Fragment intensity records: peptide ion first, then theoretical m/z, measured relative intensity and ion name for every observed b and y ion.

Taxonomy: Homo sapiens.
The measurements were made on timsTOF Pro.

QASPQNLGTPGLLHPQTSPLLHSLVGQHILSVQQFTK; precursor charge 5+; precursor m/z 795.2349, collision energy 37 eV
m=523.287;h=73 = y4
m=626.289;h=48 = b6
m=837.446;h=100 = y7
m=950.531;h=79 = y8
m=1063.615;h=42 = y9

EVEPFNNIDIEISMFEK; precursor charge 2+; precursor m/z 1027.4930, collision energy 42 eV
m=358.161;h=41 = b3
m=554.264;h=52 = y4
m=602.282;h=100 = b5
m=641.296;h=78 = y5
m=754.380;h=66 = y6
m=883.423;h=57 = y7
m=943.452;h=44 = b8
m=996.507;h=100 = y8
m=1058.479;h=64 = b9
m=1111.534;h=66 = y9
m=1224.618;h=51 = y10
m=1413.690;h=65 = b12
m=1452.704;h=12 = y12

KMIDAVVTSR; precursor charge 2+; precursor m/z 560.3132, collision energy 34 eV
m=260.143;h=86 = b2
m=373.227;h=85 = b3
m=462.267;h=60 = y4
m=488.254;h=78 = b4
m=559.291;h=72 = b5
m=561.336;h=67 = y5
m=632.373;h=93 = y6
m=658.359;h=81 = b6
m=747.400;h=100 = y7
m=860.484;h=92 = y8
m=991.524;h=82 = y9

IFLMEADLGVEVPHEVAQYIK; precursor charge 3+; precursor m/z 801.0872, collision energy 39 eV
m=261.160;h=70 = b2
m=374.244;h=73 = b3
m=423.260;h=91 = y3
m=542.793;h=69 = y9^2
m=551.319;h=100 = y4
m=592.327;h=69 = y10^2
m=634.327;h=55 = b5
m=706.383;h=81 = y12^2
m=721.424;h=77 = y6
m=734.893;h=88 = y13^2
m=791.435;h=72 = y14^2
m=848.949;h=84 = y15^2
m=884.467;h=59 = y16^2
m=933.475;h=29 = b8
m=948.989;h=83 = y17^2
m=987.526;h=40 = y8
m=1014.509;h=9 = y18^2
m=1071.051;h=71 = y19^2
m=1071.532;h=8 = b19^2
m=1084.579;h=23 = y9
m=1089.565;h=77 = b10
m=1144.585;h=37 = y20^2
m=1312.690;h=86 = y11

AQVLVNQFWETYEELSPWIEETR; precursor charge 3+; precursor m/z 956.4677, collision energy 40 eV
m=200.103;h=80 = b2
m=299.171;h=26 = b3
m=405.209;h=51 = y3
m=412.255;h=49 = b4
m=465.738;h=78 = y7^2
m=509.254;h=68 = y8^2
m=511.324;h=55 = b5
m=534.252;h=66 = y4
m=647.336;h=41 = y5
m=753.425;h=57 = b7
m=776.370;h=100 = y12^2
m=833.415;h=46 = y6
m=900.494;h=30 = b8
m=930.468;h=83 = y7
m=1017.500;h=34 = y8
m=1086.573;h=37 = b9
m=1130.584;h=47 = y9
m=1215.616;h=33 = b10
m=1259.627;h=38 = y10
m=1316.663;h=28 = b11
m=1388.669;h=20 = y11
m=1398.679;h=38 = y22^2

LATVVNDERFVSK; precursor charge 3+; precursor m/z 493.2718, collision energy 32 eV
m=286.176;h=100 = b3
m=547.285;h=78 = y9^2
m=765.425;h=58 = y6
m=880.452;h=53 = y7
m=994.495;h=24 = y8
m=1093.564;h=80 = y9

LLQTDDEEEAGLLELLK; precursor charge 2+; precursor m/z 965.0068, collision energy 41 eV
m=355.234;h=43 = b3
m=373.281;h=35 = y3
m=456.282;h=43 = b4
m=502.324;h=36 = y4
m=571.309;h=40 = b5
m=615.408;h=17 = y5
m=686.336;h=38 = b6
m=728.492;h=41 = y6
m=785.513;h=35 = y7
m=815.378;h=62 = b7
m=856.550;h=52 = y8
m=944.421;h=62 = b8
m=985.593;h=57 = y9
m=1073.463;h=54 = b9
m=1114.635;h=100 = y10
m=1144.500;h=65 = b10
m=1243.678;h=20 = y11
m=1314.606;h=41 = b12
m=1473.732;h=8 = y13
m=1574.780;h=30 = y14
m=1669.817;h=15 = b15

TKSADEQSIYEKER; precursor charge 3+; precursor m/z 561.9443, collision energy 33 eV
m=230.150;h=98 = b2
m=432.257;h=85 = y3
m=503.246;h=41 = b5
m=561.299;h=79 = y4
m=562.267;h=100 = b10^2
m=591.293;h=93 = y9^2
m=724.362;h=83 = y5
m=837.446;h=80 = y6
m=847.379;h=26 = b8
m=924.479;h=78 = y7
m=1052.537;h=36 = y8
m=1252.569;h=62 = b11

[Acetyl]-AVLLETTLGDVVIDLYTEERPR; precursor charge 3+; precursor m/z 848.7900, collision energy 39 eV
m=326.207;h=84 = b3
m=439.292;h=56 = b4
m=532.280;h=17 = y8^2
m=646.336;h=100 = y10^2
m=669.382;h=77 = b6
m=695.870;h=98 = y11^2
m=831.428;h=82 = y14^2
m=883.513;h=64 = b8
m=887.970;h=37 = y15^2
m=938.494;h=62 = y16^2
m=989.018;h=63 = y17^2
m=1053.539;h=34 = y18^2
m=1178.580;h=17 = y9